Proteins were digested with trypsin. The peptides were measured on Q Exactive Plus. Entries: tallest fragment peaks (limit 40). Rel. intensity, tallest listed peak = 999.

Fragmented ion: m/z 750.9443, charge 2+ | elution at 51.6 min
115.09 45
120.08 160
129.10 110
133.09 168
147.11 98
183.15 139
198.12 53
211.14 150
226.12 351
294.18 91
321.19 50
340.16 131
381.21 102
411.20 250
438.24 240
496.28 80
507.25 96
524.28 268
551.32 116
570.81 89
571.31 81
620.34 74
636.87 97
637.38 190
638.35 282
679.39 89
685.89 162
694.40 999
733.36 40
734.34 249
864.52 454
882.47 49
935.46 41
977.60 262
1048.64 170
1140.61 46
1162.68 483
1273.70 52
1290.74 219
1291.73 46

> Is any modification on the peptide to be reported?
No.

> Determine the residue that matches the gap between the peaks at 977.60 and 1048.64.
Gap of 71.04 observed, consistent with residue mass 71.04 for alanine (A).

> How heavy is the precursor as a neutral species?
Neutral mass: 1499.874 Da; formula: (m/z − 1.00728) × 2.

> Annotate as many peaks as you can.
120.08: Imm-F, 129.10: y1-H2O, 147.11: y1, 183.15: a2, 198.12: int PQ-CO, 211.14: b2, 226.12: int PQ, 294.18: y2, 321.19: b3-H2O, 340.16: int PQN, 381.21: y3, 411.20: int PQNA, 438.24: y4, 496.28: a5, 507.25: b5-NH3, 524.28: b5, 551.32: y5, 620.34: b6-NH3, 636.87: y12-H2O++, 637.38: b6, 638.35: y6, 685.89: y13-NH3++, 694.40: y13++, 864.52: y8, 977.60: y9, 1048.64: y10, 1162.68: y11, 1273.70: y12-NH3, 1290.74: y12

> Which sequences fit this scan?
IPQNAILLSIGSFK
Match probability: 99%

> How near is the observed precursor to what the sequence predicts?
The calculated m/z equals 750.9429; accordingly, the error equals +1.9 ppm.

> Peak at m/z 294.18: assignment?
m/z: 294.18 | Ion: y2 | Description: the last 2 residues (FK), charge 1+

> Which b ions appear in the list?
b2, b5 and b6.

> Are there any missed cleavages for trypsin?
None.